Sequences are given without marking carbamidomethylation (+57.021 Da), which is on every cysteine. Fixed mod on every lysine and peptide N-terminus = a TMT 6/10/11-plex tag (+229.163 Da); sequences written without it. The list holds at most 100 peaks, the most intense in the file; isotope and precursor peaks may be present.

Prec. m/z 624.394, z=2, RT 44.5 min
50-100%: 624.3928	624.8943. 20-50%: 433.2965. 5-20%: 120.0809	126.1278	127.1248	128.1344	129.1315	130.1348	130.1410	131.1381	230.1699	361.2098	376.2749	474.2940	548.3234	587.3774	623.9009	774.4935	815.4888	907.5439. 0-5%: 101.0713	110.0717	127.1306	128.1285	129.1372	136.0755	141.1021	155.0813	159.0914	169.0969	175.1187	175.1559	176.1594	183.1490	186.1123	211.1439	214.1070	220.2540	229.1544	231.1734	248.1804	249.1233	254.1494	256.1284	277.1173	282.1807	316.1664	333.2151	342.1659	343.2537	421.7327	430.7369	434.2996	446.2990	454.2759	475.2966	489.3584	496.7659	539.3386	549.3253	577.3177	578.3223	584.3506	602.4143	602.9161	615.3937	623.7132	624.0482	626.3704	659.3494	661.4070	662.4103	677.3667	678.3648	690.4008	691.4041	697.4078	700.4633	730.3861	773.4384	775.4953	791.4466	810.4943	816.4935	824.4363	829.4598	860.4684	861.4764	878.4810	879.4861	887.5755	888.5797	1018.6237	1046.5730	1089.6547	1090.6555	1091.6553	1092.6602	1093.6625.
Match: MILLDGK (99%)
Modifications: only the fixed ones; Calculated mass: 1246.7725 Da; Bonds covered: 6 of 6; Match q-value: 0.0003; Protein match: Bifunctional protein FolD (folD, A0ABX6NIS6); Precursor neutral mass: 1246.773 Da; Order taken from the database: none
Explained peaks: 376.2749 -> y1, 433.2965 -> y2, 548.3234 -> y3, 661.4070 -> y4, 774.4935 -> y5, 887.5755 -> y6, 361.2098 -> b1, 474.2940 -> b2, 587.3774 -> b3, 700.4633 -> b4, 815.4888 -> b5, 333.2151 -> a1, 446.2990 -> a2, 624.3928 -> p(2+), 230.1699 -> intact tag, 126.1278 -> tag reporter, 127.1248 -> tag reporter, 127.1306 -> tag reporter, 128.1285 -> tag reporter, 128.1344 -> tag reporter, 129.1315 -> tag reporter, 129.1372 -> tag reporter, 130.1348 -> tag reporter, 130.1410 -> tag reporter, 131.1381 -> tag reporter, 231.1734 -> intact tag iso1, 434.2996 -> y2 iso1, 475.2966 -> b2 iso1, 549.3253 -> y3 iso1, 624.8943 -> p(2+) iso1, 662.4103 -> y4 iso1, 775.4953 -> y5 iso1, 816.4935 -> b5 iso1, 888.5797 -> y6 iso1

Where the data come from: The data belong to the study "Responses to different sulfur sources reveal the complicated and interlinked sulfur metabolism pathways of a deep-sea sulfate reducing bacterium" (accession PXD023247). The sample comes from Oceanidesulfovibrio marinus. Experimental condition: run type: fraction series; strain: CS1; material: cells. Protease: trypsin. These are HCD spectra acquired on Q Exactive Plus.